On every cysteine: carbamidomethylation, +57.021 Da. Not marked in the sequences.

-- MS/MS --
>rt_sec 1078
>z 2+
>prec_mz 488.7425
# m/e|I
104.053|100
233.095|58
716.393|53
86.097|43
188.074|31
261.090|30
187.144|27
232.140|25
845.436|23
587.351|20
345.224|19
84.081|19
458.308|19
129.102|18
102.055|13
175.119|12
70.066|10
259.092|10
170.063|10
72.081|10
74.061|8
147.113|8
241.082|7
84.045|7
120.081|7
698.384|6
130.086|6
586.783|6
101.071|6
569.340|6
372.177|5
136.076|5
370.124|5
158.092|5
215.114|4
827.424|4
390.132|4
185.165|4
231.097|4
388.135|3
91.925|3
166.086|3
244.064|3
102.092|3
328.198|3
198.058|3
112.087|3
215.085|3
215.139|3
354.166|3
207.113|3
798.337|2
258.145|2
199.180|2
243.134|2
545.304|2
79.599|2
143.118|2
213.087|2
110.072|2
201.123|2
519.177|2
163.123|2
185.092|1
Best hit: MEEELLGR
Match confidence: near certain, 99%
PTMs: none
Formula: C40H69N11O15S
Monoisotopic mass: 975.4695 Da
Mass error: +0.9 ppm
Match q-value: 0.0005
Protein match: Type II secretion system protein E (Cthe_1107, A3DEG0)
Position in protein: 171-178
Species: Acetivibrio thermocellus
Precursor neutral mass: 975.470 Da
Marked peaks: imm(E-H2O) at 84.045 | imm(L/I) at 86.097 | imm(E) at 102.055 | imm(M) at 104.053 | imm(R-NH3) at 112.087 | y1-NH3 at 158.092 | y1 at 175.119 | y2-NH3 at 215.114 | internal EL-CO at 215.139 | internal EE-CO at 231.097 | y2 at 232.140 | a2 at 233.095 | internal EE-H2O at 241.082 | internal EL at 243.134 | internal EE at 259.092 | b2 at 261.090 | y3-NH3 at 328.198 | y3 at 345.224 | internal EEL-H2O at 354.166 | internal EEE-H2O at 370.124 | internal EEL at 372.177 | internal EEE at 388.135 | b3 at 390.132 | y4 at 458.308 | b4 at 519.177 | y5-H2O at 569.340 | y5 at 587.351 | y6-H2O at 698.384 | y6 at 716.393 | y7-H2O at 827.424 | y7 at 845.436

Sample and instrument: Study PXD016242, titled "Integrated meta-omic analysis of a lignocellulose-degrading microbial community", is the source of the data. Recorded for this sample: organism: SEM1b microbial consortium (Ruminiclostridium thermocellum, Coprothermobacter proteolyticus, Methanothermobacter thermautotrophicus and others); material: cells from culture; medium: spruce cellulose medium; time: 13 h. Protein digestion was performed with trypsin. Acquisition: HCD on Q Exactive.